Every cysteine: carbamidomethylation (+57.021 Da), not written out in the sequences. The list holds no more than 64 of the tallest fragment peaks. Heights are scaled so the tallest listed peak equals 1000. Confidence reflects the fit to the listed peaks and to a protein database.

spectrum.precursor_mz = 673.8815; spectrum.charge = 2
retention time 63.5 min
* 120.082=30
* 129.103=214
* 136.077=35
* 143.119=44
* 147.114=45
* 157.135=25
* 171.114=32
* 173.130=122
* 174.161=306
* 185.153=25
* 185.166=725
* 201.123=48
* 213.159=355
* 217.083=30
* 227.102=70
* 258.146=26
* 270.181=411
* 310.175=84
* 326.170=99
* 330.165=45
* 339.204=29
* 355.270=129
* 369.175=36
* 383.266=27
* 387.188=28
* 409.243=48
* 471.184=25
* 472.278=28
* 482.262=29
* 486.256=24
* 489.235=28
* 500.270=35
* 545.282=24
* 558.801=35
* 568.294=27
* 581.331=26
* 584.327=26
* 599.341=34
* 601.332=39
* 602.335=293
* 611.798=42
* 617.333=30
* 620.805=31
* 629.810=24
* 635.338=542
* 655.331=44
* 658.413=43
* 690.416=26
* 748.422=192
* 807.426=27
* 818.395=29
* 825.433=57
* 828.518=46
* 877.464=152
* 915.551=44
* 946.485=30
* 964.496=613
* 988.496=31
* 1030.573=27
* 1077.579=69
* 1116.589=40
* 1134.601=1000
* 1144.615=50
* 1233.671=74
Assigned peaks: 147.114 y1, 310.175 y2, 409.243 y3, 635.338 y5, 748.422 y6, 877.464 y7, 964.496 y8, 1077.579 y9, 1134.601 y10, 1233.671 y11, 617.333 y11^2+, 213.159 b2, 270.181 b3, 383.266 b4, 599.341 b6, 129.103 y1-18, 946.485 y8-18, 1116.589 y10-18, 558.801 y10-18^2+, 581.331 b6-18, 185.166 a2, 355.270 a4, 143.119 internal-GL-28, 171.114 internal-GL, 173.130 internal-LS-28, 201.123 internal-LS, 217.083 internal-SE, 227.102 internal-PE, 258.146 internal-GLS, 326.170 internal-PEV, 330.165 internal-LSE, 387.188 internal-GLSE, 489.235 internal-PEVY, 136.077 imm. Y
Proposed peptide: IVGLSELPEVYK
Estimated confidence: confident, 99%
Other contenders: nothing close
Formula: C63H103N13O19
Theoretical neutral mass: 1345.7493 Da
Mass error: -0.6 ppm
Bond coverage: 10 of 11
Source protein: Alcohol dehydrogenase 2 (ADH2, O94038)
Protein positions: 320-331
Organism: Candida albicans

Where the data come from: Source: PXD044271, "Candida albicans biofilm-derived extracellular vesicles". Sampled organism(s): Candida albicans. Proteomic identification of proteins carried by extracellular vesicles isolated from 48-h biofilms of Candida albicans, used to study the vesicles' roles in caspofungin tolerance, biofilm detachment and proteolytic activity. The deposited run covers vesicles from strain SC5314. Sample details: strain: SC5314; material: biofilm-derived extracellular vesicles; medium: RPMI 1640 with HEPES; time: 48 h biofilm growth. The protease used was trypsin. The data come from Q Exactive HF.